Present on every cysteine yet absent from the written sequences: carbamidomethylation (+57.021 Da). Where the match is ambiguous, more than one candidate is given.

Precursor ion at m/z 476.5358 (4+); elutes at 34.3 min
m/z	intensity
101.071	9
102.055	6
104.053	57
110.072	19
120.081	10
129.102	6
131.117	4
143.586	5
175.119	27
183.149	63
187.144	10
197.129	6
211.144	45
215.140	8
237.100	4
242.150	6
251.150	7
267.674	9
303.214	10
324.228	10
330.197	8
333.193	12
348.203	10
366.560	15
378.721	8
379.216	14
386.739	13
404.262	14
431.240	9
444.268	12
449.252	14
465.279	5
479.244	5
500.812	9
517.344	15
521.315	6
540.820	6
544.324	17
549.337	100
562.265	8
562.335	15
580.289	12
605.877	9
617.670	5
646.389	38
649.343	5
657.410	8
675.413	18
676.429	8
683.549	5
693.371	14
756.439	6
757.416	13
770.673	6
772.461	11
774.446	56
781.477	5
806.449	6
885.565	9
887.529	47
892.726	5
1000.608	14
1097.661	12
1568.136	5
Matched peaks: 175.119: y1+ +R, 303.214: y2+ +K, 404.262: y3+ +T, 517.344: y4+ +L, 646.389: y5+ +E, 774.446: y6+ +Q, 887.529: y7+ +L, 444.268: y7++, 1000.608: y8+ +L, 500.812: y8++, 1097.661: y9+ +P, 549.337: y9++, 366.560: y9+++, 605.877: y10++ +I, 781.477: y13++ +HTI, 521.315: y13+++, 479.244: b4+, 580.289: b5+ +T, 693.371: b6+ +I, 806.449: b7+ +I, 756.439: y6-H2O+, 757.416: y6-NH3+, 378.721: y6-H2O++, 379.216: y6-NH3++, 540.820: y9-NH3++, 772.461: y13-H2O++, 183.149: int. PL-CO, 187.144: int. TI-CO, 197.129: int. TI-H2O, 211.144: int. PL, 215.140: int. TI, 242.150: int. LQ, 251.150: int. LH, 324.228: int. IIP, 348.203: int. PLH, 449.252: int. PLHT, 465.279: int. LHTI, 562.335: int. PLHTI, 675.413: int. PLHTII, 101.071: imm. Q, 102.055: imm. E, 104.053: imm. M, 110.072: imm. H
Peptide: MPLHTIIPLLQELTKR
Assignment confidence: almost certain, 99%
Explained intensity: 83% | Cleavages seen: 13 of 15 | Protein match: WD repeat-containing protein 43 (WDR43, Q15061) | Protein positions: 497-512 | Protein's organism: Homo sapiens | Precursor neutral mass: 1902.114 Da | Order not shown by the fragments: M1-L3

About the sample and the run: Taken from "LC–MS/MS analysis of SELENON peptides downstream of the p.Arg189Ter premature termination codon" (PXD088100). Sample source (organism): Homo sapiens. Conditions of this sample: strain: HEK293; material: cultured cells; genotype: expressing wild-type SELENON (FLAG-tagged); treatment: sodium selenite; dose: 1 µM; extract: whole-cell lysate, gel-separated. enzyme=trypsin. The instrument in this experiment was Q Exactive; ions were fragmented by HCD.